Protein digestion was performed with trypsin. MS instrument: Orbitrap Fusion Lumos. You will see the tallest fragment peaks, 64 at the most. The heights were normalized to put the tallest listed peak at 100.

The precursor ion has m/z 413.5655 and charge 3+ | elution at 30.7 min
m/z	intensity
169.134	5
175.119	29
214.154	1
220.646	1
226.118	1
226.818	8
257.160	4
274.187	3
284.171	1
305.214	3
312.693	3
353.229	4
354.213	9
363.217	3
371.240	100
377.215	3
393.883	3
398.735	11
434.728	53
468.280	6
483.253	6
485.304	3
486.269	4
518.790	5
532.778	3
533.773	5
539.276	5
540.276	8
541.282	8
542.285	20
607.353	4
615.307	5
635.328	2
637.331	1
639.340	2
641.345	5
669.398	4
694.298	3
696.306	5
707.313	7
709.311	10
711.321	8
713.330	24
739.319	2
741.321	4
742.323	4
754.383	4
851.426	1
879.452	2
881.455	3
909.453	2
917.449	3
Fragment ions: 175.119: y1, 257.160: y2-NH3, 274.187: y2, 305.214: intact tag, 312.693: b2^2, 353.229: y3-H2O, 354.213: y3-NH3, 371.240: y3, 377.215: b3^2, 434.728: b4^2, 468.280: b1, 483.253: b5^2, 486.269: y4, 607.353: b2-NH3, 615.307: y5, 754.383: y6-NH3, 851.426: b4-NH3
ID: [TMTpro]-YREDPVR 0.99
Modified residues: a TMTpro tag on the N-terminus; Elemental formula: C48[13C]7H88N14[15N]2O16; Calculated monoisotopic mass: 1237.6740 Da; Explained intensity: 57%; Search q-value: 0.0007; Observed mass: 1237.675 Da